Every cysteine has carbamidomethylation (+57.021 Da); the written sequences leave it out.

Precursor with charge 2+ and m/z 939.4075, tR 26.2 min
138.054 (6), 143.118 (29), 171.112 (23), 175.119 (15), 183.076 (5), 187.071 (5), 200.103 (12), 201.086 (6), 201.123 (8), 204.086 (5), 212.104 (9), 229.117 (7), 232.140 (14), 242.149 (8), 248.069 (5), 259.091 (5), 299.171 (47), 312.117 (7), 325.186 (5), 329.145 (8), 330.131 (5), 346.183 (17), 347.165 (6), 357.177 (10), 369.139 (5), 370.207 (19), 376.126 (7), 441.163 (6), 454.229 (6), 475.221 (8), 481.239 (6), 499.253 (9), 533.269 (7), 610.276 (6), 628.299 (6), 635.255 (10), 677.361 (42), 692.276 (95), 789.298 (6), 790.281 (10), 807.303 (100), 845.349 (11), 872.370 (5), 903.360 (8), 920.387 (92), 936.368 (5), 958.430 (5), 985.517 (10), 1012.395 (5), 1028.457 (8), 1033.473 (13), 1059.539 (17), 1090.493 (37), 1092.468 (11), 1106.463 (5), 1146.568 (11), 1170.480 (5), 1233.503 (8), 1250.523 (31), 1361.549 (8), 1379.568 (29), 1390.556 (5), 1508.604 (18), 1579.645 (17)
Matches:
1. GLQAEECGILN(deam)GCENGR	99%
Calculated mass: 1876.8044 Da; Backbone bonds with an ion: 15 of 16; Residues whose order the peaks leave open: G1-L2
Peak assignments: 175.119 y1, 232.140 y2, 346.183 y3, 475.221 y4, 635.255 y5, 692.276 y6, 807.303 y7, 920.387 y8, 1033.473 y9, 1090.493 y10, 1250.523 y11, 1379.568 y12, 1508.604 y13, 1579.645 y14, 171.112 b2, 299.171 b3, 370.207 b4, 499.253 b5, 845.349 b8, 958.430 b9, 789.298 y7-H2O, 790.281 y7-NH3, 903.360 y8-NH3, 1233.503 y11-NH3, 1361.549 y12-H2O, 481.239 b5-H2O, 610.276 b6-H2O, 143.118 a2, 183.076 internal-AE-H2O, 200.103 internal-QA, 201.086 internal-AE, 201.123 internal-LN(deam)-CO, 229.117 internal-LN(deam), 242.149 internal-LQ, 259.091 internal-EE, 312.117 internal-AEE-H2O, 329.145 internal-QAE, 330.131 internal-AEE

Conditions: Material from Homo sapiens was analysed. Conditions of this sample: material: urine; clinical group: healthy; extract: protein fraction (ultrafiltration retentate, digested); fraction: fraction 3-5; method: LC-MS/MS, Q Exactive. Acquired with HCD fragmentation.